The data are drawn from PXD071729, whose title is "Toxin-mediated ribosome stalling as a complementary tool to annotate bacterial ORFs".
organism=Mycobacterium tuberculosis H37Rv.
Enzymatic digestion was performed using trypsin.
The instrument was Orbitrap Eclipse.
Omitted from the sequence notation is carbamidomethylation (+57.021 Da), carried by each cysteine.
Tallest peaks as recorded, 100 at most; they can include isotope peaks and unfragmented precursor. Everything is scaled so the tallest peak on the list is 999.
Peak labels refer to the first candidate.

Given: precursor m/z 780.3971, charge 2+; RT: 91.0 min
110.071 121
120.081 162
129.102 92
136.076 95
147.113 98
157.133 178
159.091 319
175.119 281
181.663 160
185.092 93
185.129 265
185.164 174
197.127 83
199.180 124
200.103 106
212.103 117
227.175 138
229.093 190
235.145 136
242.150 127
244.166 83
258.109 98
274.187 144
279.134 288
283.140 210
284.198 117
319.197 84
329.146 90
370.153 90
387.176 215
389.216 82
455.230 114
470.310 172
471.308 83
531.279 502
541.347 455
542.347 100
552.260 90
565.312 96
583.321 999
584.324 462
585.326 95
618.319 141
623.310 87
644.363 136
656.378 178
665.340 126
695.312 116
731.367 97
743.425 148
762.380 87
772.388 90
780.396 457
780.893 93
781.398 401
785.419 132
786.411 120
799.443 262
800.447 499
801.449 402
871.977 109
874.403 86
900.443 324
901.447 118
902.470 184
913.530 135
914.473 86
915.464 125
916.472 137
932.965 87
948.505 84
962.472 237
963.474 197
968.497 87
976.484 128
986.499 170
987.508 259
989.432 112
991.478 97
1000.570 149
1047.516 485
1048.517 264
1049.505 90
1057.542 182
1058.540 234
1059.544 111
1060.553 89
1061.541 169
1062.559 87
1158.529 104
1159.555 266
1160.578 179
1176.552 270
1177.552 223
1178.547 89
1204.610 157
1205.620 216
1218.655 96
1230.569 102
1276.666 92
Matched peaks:
- imm. F, 120.081
- a2, 157.133
- y1, 175.119
- b2, 185.129
- y2, 274.187
- int. AQE, 329.146
- y4, 470.310
- y4 isotope, 471.308
- y5, 541.347
- y5 isotope, 542.347
- y6, 656.378
- y7, 785.419
- y8, 900.443
- y8 isotope, 901.447
- y9, 1047.516
- y9 isotope, 1048.517
- y10-H2O, 1158.529
- y10, 1176.552
- y10 isotope, 1177.552
- y10 2nd isotope, 1178.547
Proposed peptide: LAAQEFDEDAPVVR, 90%
Chemical formula: C68H106N18O24
Precursor error: +10.8 ppm
Share of listed intensity explained: 23%
Bond coverage: 10 of 13
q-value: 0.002
Source protein: Elongation factor Tu (tuf, P9WNN1)
Location: 160-173
Neutral mass: 1558.780 Da
Cleavage: one end was not made by the enzyme
Order not shown by the fragments: L1-A2, A3-Q4, P11-V12